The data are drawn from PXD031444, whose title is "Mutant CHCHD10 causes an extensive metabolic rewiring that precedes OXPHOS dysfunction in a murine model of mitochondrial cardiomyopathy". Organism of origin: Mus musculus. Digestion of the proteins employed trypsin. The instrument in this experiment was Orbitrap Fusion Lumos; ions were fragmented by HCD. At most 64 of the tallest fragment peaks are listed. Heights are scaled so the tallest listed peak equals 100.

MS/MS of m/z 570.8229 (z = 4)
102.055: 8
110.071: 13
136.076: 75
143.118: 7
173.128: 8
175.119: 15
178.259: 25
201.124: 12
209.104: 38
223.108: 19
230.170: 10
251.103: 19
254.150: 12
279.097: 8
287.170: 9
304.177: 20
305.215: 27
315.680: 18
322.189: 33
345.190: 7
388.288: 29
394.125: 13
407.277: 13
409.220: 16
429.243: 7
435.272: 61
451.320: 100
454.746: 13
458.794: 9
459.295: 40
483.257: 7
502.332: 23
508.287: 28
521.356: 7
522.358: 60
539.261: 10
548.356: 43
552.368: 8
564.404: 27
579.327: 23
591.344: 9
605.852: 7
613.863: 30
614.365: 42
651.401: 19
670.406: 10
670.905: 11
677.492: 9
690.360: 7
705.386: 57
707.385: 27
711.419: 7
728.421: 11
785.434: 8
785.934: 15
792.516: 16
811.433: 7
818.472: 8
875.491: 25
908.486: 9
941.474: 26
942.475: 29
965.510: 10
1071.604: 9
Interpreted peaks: 175.119 is y1 +R, 409.220 is y3 +AY, 508.287 is y4 +V, 579.327 is y5 +A, 707.385 is y6 +Q, 613.863 is y8(2+) +SK(+304.21), 670.406 is y9(2+) +L, 785.434 is y11(2+) +DD, 209.104 is b2 +HA, 322.189 is b3 +L, 435.272 is b4 +I, 548.356 is b5 +I, 711.419 is b6 +Y, 941.474 is b8 +DD, 690.360 is y6-17, 304.177 is b3-18, 407.277 is a4, 394.125 is internal YDD, 110.071 is immonium H, 136.076 is immonium Y, 305.215 is tag ion, 614.365 is y8(2+) iso1, 670.905 is y9(2+) iso1, 785.934 is y11(2+) iso1, 942.475 is b8 iso1
Leading candidate: HALIIYDDLSK(+304.21)QAVAYR, 99%
Mods: a TMTpro tag on K11 | Theoretical neutral mass: 2279.2599 Da | Mass error: +1.2 ppm | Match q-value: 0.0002 | Order not fixed by the main ion series: H1-A2, S10-K11, A15-Y16